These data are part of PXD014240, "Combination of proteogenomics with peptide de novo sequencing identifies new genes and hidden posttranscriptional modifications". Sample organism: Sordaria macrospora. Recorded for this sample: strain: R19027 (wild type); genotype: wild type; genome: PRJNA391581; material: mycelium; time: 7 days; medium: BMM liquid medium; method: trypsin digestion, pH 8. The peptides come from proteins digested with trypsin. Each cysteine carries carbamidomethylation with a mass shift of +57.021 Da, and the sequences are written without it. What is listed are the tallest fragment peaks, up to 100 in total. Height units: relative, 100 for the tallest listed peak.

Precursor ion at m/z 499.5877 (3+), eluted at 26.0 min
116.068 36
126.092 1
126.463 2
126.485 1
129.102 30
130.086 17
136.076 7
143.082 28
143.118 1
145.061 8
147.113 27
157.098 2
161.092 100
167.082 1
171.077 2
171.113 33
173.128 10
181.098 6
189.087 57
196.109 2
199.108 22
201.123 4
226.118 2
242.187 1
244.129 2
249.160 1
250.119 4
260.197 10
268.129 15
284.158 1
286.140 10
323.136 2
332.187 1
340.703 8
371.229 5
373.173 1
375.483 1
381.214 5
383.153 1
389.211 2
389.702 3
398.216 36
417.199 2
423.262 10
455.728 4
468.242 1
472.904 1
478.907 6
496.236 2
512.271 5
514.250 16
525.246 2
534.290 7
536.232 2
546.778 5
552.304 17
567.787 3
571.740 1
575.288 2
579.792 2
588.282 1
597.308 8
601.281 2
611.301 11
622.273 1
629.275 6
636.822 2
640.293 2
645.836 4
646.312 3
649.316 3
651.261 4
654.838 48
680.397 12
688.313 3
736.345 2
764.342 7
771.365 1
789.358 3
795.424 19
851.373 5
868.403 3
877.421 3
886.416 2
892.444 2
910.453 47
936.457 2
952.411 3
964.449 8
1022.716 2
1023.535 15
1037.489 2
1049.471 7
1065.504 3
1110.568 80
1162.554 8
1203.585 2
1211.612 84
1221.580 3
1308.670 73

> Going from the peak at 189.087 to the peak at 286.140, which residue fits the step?
The gap is 97.053, which matches proline (P), residue mass 97.053.

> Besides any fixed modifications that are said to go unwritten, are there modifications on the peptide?
No.

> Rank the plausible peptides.
1. TSPTSIDDKEYLK (secure)

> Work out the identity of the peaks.
y1-H2O (129.102), y1-NH3 (130.086), imm. Y (136.076), y1 (147.113), a2 (161.092), b2-H2O (171.077), internal-PT-CO (171.113), internal-SI-CO (173.128), internal-PT-H2O (181.098), b2 (189.087), internal-PT (199.108), internal-SI (201.123), y2-H2O (242.187), internal-DK (244.129), y2 (260.197), b3-H2O (268.129), b3 (286.140), y5-NH3(2+) (332.187), y5(2+) (340.703), internal-DKE (373.173), y6-H2O(2+) (389.211), y6-NH3(2+) (389.702), y6(2+) (398.216), internal-TSID (417.199), y3 (423.262), y7(2+) (455.728), y8(2+) (512.271), internal-PTSID (514.250), y4-H2O (534.290), internal-DKEY (536.232), y9-H2O(2+) (546.778), y4 (552.304), y10-H2O(2+) (597.308), internal-PTSIDD (629.275), y11-H2O(2+) (645.836), y11(2+) (654.838), y5 (680.397), y6 (795.424), y7-H2O (892.444), y7 (910.453), y8 (1023.535), y9 (1110.568), y10 (1211.612), y11 (1308.670)

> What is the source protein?
Uncharacterized protein (SMACR_00711, A0A8S8ZSX0), residues 68 to 80.

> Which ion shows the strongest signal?
m/z 161.092 represents a2, namely the first 2 residues (TS), charge 1+, minus CO.

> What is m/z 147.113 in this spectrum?
mz=147.113; ion=y1; description=the last residue (K), charge 1+